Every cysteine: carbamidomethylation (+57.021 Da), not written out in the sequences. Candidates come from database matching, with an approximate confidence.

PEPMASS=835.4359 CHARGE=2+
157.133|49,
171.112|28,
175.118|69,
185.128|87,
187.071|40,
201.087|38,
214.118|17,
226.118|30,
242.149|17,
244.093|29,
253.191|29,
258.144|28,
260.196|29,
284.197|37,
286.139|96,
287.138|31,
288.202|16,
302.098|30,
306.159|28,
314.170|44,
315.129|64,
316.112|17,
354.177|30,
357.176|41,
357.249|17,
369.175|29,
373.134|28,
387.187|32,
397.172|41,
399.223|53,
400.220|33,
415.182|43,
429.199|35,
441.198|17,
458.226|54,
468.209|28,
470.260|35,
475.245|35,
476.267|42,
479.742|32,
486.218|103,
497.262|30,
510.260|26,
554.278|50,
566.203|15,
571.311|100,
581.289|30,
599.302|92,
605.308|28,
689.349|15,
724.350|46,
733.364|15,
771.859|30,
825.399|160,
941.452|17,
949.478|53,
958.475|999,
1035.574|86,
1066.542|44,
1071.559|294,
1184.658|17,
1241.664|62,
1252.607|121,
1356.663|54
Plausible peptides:
- LAEDGIIPQQEAVMR, 0.99
Elemental formula: C71H120N20O24S
Mass error: +4.0 ppm
Intensity explained: 67%
Cleavages seen: 11 of 14
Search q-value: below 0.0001
Order taken from the database: L1-A2, P8-Q9, A12-V13
Peaks accounted for: 157.13: a2 | 171.11: internal GI | 175.12: y1 | 185.13: b2 | 201.09: internal AE | 226.12: internal PQ | 284.20: internal GII | 286.14: internal DGI | 302.10: internal EDG | 306.16: y2 | 314.17: b3 | 316.11: internal AED | 354.18: internal PQQ | 373.13: internal AEDG | 399.22: internal DGII | 415.18: internal EDGI | 429.20: b4 | 458.23: a5 | 468.21: b5-H2O | 476.27: y4 | 479.74: y8²⁺ | 486.22: b5 | 571.31: a6 | 581.29: b6-H2O | 599.30: b6 | 605.31: y5 | 733.36: y6 | 941.45: y8-NH3 | 958.48: y8 | 1071.56: y9 | 1241.66: y11

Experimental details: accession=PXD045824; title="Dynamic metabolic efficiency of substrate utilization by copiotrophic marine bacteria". Species in the dataset: Alteromonas macleodii and Ruegeria pomeroyi DSS-3. Conditions of this sample: strain: DSS-3; material: cells; medium: acetate. Digestion enzyme: trypsin. Mass spectrometer: Orbitrap Fusion.